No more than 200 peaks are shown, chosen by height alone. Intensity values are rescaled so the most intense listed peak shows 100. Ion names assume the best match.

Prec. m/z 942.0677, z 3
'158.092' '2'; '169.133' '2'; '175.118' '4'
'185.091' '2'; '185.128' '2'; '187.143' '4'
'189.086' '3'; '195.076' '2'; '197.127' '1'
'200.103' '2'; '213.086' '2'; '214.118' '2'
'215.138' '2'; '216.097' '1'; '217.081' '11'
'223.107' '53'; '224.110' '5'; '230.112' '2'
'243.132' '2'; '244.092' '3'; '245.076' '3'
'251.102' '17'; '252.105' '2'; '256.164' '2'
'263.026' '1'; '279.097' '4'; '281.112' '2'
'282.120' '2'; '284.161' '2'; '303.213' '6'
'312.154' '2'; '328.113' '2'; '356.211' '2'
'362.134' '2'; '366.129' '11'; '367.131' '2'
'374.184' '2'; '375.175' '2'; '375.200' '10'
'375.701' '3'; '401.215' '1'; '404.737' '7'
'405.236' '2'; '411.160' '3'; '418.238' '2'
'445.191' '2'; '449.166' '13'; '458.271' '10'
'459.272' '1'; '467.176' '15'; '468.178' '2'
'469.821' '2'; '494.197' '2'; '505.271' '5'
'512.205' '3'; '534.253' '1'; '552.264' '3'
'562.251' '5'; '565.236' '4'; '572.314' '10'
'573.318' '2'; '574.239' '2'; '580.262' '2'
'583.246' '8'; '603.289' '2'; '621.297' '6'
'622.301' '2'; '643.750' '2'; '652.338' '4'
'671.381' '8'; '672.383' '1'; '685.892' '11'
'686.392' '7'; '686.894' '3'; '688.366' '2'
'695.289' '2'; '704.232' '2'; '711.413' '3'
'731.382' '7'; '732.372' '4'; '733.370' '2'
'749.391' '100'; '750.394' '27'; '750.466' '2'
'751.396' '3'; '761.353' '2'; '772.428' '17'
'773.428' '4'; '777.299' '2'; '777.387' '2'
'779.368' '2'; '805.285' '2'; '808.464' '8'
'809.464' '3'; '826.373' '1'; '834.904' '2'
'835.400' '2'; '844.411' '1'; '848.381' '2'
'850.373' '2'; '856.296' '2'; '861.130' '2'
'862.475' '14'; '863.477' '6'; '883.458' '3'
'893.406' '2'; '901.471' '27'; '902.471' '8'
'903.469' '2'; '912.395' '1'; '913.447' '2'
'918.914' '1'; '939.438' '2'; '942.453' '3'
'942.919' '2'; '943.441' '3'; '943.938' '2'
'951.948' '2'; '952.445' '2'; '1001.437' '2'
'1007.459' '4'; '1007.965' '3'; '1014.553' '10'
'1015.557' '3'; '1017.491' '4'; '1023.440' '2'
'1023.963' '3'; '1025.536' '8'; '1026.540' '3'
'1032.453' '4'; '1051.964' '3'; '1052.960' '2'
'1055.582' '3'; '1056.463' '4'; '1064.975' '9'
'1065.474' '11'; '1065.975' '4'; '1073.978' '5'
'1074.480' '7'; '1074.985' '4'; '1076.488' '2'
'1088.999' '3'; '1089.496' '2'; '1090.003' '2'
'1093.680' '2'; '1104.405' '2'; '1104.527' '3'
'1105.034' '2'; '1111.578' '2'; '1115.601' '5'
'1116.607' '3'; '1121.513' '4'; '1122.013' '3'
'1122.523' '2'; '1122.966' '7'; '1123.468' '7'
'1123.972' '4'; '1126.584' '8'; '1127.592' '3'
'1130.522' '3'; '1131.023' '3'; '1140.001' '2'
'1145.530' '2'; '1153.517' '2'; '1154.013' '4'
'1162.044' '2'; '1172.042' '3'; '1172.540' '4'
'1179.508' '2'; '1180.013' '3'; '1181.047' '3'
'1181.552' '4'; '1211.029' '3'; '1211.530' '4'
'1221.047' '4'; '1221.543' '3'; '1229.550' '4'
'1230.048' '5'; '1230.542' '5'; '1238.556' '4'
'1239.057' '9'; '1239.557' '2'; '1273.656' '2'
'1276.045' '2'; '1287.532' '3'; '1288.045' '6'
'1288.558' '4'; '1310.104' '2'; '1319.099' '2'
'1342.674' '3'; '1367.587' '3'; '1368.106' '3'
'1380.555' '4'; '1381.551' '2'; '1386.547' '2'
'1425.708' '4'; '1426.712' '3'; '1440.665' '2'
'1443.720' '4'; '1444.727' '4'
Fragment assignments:
y2	303.213
y3	418.238
y4	505.271
y5	652.338
y6	749.391
y6(2+)	375.200
y7	862.475
y8	1025.536
y9	1126.584
y10	1273.656
y18(2+)	1122.966
y19(2+)	1179.508
b2	251.102
b3	366.129
b4	467.176
b5	580.262
b6	695.289
y3-17	401.215
y6-18	731.382
y6-17	732.372
y11-98	1342.674
y12-98	1443.720
y13-18(2+)	826.373
y16-98(2+)	951.948
y18-98(2+)	1073.978
y19-98(2+)	1130.522
y20-98(2+)	1181.047
y21-98(2+)	1238.556
b4-18	449.166
b5-18	562.251
a2	223.107
a5	552.264
TI-28 internal	187.143
DT-28 internal	189.086
TI-18 internal	197.127
TI internal	215.138
DQ-28 internal	216.097
DT internal	217.081
QT internal	230.112
DQ internal	244.092
DE internal	245.076
YD internal	279.097
DTID internal	445.191
PFSDR internal	603.289
a2 iso1	224.110
b2 iso1	252.105
b3 iso1	367.131
y6(2+) iso1	375.701
b4 iso1	468.178
y6-17 iso1	733.370
y6 iso1	750.394
y6 iso2	751.396
y7 iso1	863.477
y16-98(2+) iso1	952.445
y8 iso1	1026.540
y18-98(2+) iso1	1074.480
y18-98(2+) iso2	1074.985
y18(2+) iso1	1123.468
y18(2+) iso2	1123.972
y9 iso1	1127.592
y19-98(2+) iso1	1131.023
y19(2+) iso1	1180.013
y20-98(2+) iso1	1181.552
y21-98(2+) iso1	1239.057
y21-98(2+) iso2	1239.557
y12-98 iso1	1444.727
ID: SYDTIDETDDQTS[Phospho]FTYIPFSDRK
Reliability: high, 90%
Not ruled out: SYDTIDETDDQT[Phospho]SFTYIPFSDRK, very low, 5%
Modifications: phosphorylation on S13
Precursor neutral mass: 2823.181 Da
Order taken from the database: S1-Y2, E7-S13, R22-K23

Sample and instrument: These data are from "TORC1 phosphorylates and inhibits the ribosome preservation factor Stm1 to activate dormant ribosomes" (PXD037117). The study covers Saccharomyces cerevisiae and Homo sapiens. Sample details: extract: phosphopeptides (Fe(III)-IMAC enrichment). Instrument = Orbitrap Fusion Lumos.